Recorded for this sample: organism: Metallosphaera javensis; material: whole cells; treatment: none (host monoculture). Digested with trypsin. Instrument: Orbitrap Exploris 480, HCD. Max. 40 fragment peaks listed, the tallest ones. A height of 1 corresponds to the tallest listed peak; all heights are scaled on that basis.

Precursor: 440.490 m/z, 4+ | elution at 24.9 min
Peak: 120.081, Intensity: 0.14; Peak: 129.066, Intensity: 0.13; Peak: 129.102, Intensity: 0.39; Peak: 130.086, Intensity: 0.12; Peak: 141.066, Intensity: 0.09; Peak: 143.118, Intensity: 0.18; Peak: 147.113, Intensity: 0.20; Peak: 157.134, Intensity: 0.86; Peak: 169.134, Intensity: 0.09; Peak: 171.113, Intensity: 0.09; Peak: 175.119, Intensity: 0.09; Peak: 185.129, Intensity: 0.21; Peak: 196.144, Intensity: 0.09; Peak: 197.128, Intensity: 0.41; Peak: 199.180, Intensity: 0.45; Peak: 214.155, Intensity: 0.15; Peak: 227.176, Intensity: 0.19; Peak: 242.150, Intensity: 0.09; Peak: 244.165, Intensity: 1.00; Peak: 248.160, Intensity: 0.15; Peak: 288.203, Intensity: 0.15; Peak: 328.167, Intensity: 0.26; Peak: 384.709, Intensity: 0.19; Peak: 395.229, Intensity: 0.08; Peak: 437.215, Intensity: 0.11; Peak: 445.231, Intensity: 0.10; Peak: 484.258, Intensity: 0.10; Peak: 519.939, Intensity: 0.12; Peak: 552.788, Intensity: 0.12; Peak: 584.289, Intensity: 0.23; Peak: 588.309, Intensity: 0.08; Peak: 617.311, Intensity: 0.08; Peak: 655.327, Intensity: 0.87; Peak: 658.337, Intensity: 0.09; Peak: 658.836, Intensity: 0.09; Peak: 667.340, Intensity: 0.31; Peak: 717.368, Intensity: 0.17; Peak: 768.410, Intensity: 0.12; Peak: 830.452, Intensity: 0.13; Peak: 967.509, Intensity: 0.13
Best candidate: ALQIGTAHHLGQHFTK [0.99]
Mods: none
Elemental formula: C79H123N25O21
Theoretical neutral mass: 1757.9325 Da
Explained intensity: 40%
Cleavages seen: 10 of 15
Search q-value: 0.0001
Observed mass: 1757.931 Da
Peak identities:
m/z 120.081: imm(F)
m/z 129.102: y1-H2O
m/z 130.086: y1-NH3
m/z 147.113: y1
m/z 157.134: a2
m/z 185.129: b2
m/z 248.160: y2
m/z 395.229: y3
m/z 445.231: y12^3
m/z 484.258: y8^2
m/z 552.788: y9^2
m/z 588.309: y10^2
m/z 658.337: y12-H2O^2
m/z 658.836: y12-H2O^2 iso1
m/z 667.340: y12^2
m/z 717.368: y6
m/z 830.452: y7
m/z 967.509: y8